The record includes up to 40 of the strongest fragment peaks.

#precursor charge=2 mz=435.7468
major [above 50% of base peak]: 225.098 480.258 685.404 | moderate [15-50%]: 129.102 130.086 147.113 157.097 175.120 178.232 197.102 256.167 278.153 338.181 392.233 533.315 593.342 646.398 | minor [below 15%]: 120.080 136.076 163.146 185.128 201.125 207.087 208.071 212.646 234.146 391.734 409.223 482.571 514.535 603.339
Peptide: SHIAAIMK
How sure: 0.99
Mods: none
Calculated monoisotopic mass: 869.4793 Da
Backbone bonds with an ion: 7 of 7
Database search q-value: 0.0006
Precursor neutral mass: 869.479 Da
Cleavage: one end was not made by the enzyme
Order not fixed by the main ion series: none
Fragment matches: 129.10: y1-18 | 130.09: y1-17 | 147.11: y1 | 185.13: int(IA) | 197.10: a2 | 207.09: b2-18 | 225.10: b2 | 256.17: int(IAA) | 278.15: y2 | 338.18: b3 | 392.23: y7^2 | 409.22: b4 | 480.26: b5 | 533.32: y5 | 593.34: b6 | 646.40: y6

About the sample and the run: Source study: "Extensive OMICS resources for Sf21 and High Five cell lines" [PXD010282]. Species listed for the study: Spodoptera frugiperda and Trichoplusia ni. The sample: strain: High Five; material: cells; extract: tryptic peptides, high pH reversed-phase prefractionated; method: MaxQuant Andromeda peak list, HCD FTMS. For digestion, trypsin was used. These are deconvoluted peaks, so an ion of higher charge, the precursor included, can appear at its 1+ m/z.